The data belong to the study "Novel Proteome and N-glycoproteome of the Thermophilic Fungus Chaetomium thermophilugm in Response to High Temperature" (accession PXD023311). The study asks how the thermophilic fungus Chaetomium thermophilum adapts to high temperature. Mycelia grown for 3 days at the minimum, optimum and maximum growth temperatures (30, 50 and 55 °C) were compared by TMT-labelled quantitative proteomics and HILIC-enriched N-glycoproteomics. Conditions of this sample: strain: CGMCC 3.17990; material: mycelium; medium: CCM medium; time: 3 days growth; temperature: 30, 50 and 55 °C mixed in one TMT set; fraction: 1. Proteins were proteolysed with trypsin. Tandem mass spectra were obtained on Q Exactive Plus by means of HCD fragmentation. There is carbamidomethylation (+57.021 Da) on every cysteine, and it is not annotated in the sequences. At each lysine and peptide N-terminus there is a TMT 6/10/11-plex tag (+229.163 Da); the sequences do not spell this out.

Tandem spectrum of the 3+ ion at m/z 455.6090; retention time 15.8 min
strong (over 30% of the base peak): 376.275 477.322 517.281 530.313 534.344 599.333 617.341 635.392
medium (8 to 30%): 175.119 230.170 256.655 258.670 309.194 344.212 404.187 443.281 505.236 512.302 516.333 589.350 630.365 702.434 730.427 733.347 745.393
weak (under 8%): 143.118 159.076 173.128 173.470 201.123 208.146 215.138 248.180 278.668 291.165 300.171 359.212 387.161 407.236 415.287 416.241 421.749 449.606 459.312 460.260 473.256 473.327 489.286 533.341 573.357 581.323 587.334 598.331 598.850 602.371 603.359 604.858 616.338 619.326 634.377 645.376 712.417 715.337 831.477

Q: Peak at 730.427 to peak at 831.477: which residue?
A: They sit 101.050 apart, and that matches threonine (T) (residue mass 101.048).

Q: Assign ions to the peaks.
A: y1 +K 376.28, y2 +T 477.32, y3 +G 534.34, y4 +T 635.39, b1 +N 344.21, b2 +V 443.28, b3 +S 530.31, b4 +S 617.34, b5 +L 730.43, b6 +T 831.48, y2-H2O 459.31, y3-H2O 516.33, y3-H2O++ 258.67, y4-H2O++ 309.19, b3-H2O 512.30, b4-H2O 599.33, b5-H2O 712.42, a2 415.29, a4 589.35, a5 702.43, precursor-H2O+++ 449.61, int(TG) 159.08, int(SL-CO) 173.13, int(SL) 201.12, int(LT) 215.14, cleaved tag 230.17

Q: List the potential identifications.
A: NVSSLTGTK - near certain
Probably co-isolated: ETGIDLTNDR/3 at m/z 454.91, with y1 175.12, y3 404.19, b2 460.26, y4 505.24, b3 517.28, b4 630.37, y6 733.35, b5 745.39